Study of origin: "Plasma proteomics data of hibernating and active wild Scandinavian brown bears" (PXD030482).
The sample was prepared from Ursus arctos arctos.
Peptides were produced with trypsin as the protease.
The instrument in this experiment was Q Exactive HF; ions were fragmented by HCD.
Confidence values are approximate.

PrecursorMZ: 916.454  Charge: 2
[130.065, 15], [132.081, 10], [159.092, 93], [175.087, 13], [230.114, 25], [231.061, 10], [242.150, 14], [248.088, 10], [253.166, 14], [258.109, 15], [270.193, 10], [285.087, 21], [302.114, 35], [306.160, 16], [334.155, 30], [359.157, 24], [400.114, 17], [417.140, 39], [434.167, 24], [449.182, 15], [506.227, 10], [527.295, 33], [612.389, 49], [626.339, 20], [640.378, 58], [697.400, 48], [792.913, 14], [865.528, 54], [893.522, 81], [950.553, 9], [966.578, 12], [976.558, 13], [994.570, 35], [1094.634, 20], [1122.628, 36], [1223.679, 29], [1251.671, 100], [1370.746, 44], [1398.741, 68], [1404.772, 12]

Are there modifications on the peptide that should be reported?
Modifications to report: none.

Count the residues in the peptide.
Peptide length = 15 residues.

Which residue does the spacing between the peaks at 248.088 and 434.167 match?
They sit 186.079 apart, and that matches tryptophan (W) (residue mass 186.079).

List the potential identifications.
LREQIGPVTQEFWDN
Confidence: confident

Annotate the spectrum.
b11 = 1251.671, immonium W = 159.092, b8 = 893.522, b12 = 1398.741, b5 = 640.378, a8 = 865.528, b6 = 697.400, a12 = 1370.746, y3-NH3 = 417.140, b10 = 1122.628, b9 = 994.570, internal WD = 302.114, b4 = 527.295, internal FW = 334.155, a11 = 1223.679, internal TQ = 230.114, internal TQE = 359.157, y3 = 434.167, b11²⁺ = 626.339, a10 = 1094.634, internal FW-CO = 306.160, internal FWD = 449.182, internal EQ = 258.109, b13²⁺ = 792.913, internal QI = 242.150, b2-NH3 = 253.166, b9-H2O = 976.558, a9 = 966.578, y2-NH3 = 231.061, internal TQEF = 506.227, y2 = 248.088, b2 = 270.193

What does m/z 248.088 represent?
It is y2 at m/z 248.088: the last 2 residues (DN), charge 1+.

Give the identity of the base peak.
Peak m/z 1251.671 -> b11: the first 11 residues (LREQIGPVTQE), charge 1+.